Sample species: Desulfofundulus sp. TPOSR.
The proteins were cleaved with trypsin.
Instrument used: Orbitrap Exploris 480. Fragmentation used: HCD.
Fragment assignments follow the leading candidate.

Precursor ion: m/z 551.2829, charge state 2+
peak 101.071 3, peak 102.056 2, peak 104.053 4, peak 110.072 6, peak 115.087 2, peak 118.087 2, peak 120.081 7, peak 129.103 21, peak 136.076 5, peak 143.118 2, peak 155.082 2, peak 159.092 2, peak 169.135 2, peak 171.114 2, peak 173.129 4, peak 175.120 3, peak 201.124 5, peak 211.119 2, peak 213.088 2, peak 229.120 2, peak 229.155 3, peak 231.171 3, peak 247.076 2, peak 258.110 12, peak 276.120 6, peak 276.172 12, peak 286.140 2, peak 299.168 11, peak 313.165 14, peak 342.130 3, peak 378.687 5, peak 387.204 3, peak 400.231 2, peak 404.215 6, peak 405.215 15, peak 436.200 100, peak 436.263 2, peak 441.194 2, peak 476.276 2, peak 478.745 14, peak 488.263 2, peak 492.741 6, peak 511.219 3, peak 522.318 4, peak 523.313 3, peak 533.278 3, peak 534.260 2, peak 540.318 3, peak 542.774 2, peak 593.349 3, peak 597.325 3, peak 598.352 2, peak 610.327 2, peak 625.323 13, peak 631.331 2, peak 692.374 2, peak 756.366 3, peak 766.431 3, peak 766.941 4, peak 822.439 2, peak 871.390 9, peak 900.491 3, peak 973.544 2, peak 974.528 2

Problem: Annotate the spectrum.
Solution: 104.053 [imm(M)], 110.072 [imm(H)], 118.087 [y1], 136.076 [imm(Y)], 201.124 [int DI-CO], 211.119 [b2-NH3], 229.120 [int DI], 231.171 [y2], 247.076 [int MD], 313.165 [b5²⁺], 378.687 [b6²⁺], 436.200 [b7²⁺], 488.263 [b4], 492.741 [b8²⁺], 542.774 [prec-NH3²⁺], 597.325 [a5], 625.323 [b5], 756.366 [b6], 871.390 [b7]

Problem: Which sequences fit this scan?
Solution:
- ARYPHMDIV - high

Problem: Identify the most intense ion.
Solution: Assignment for m/z 436.200: b7²⁺, i.e. the first 7 residues (ARYPHMD), charge 2+.